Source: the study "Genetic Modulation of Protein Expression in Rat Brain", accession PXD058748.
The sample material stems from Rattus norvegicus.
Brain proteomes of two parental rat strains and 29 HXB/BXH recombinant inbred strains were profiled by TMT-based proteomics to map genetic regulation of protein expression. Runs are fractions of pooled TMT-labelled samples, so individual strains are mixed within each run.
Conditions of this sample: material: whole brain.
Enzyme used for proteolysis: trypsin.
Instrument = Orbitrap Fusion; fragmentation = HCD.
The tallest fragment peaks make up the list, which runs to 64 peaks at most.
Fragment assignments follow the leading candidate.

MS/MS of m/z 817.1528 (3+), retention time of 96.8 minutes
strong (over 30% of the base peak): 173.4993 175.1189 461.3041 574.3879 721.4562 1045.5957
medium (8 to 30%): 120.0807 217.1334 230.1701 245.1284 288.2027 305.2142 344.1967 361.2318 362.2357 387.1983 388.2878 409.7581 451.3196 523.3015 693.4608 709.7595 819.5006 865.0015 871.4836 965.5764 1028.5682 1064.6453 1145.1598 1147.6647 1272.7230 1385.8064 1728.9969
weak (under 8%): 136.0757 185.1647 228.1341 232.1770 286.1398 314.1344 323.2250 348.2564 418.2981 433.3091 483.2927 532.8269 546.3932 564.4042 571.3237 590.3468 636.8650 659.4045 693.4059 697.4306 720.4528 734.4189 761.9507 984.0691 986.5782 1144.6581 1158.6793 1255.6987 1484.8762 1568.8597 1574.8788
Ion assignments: 175.1189 -> y1 +R, 387.1983 -> y3 +PD, 819.5006 -> y4 +K(+304.21), 1045.5957 -> y6 +PE, 523.3015 -> y6 2+, 1158.6793 -> y7 +L, 1272.7230 -> y8 +N, 636.8650 -> y8 2+, 1385.8064 -> y9 +L, 693.4059 -> y9 2+, 1484.8762 -> y10 +V, 1728.9969 -> y12 +PF, 865.0015 -> y12 2+, 362.2357 -> b1 +(+304.21)-G, 461.3041 -> b2 +V, 574.3879 -> b3 +L, 721.4562 -> b4 +F, 965.5764 -> b6 +PF, 1064.6453 -> b7 +V, 1028.5682 -> y6-NH3, 1255.6987 -> y8-NH3, 433.3091 -> a2, 546.3932 -> a3, 693.4608 -> a4, 217.1334 -> FP-CO internal, 228.1341 -> LN internal, 245.1284 -> FP internal, 344.1967 -> PFV internal, 571.3237 -> PFVLN internal, 659.4045 -> PEK(+304.21) internal, 871.4836 -> PEK(+304.21)PD internal, 120.0807 -> immonium F, 305.2142 -> tag ion
Potential peptides:
1. (+304.21)-GVLFPFVLNLPEK(+304.21)PDR | 99%
Mods: a TMTpro tag on the N-terminus and a TMTpro tag on K13; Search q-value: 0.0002; Protein: Kelch repeat and BTB domain containing 11 (Kbtbd11, D4A5J1); Protein positions: 612-627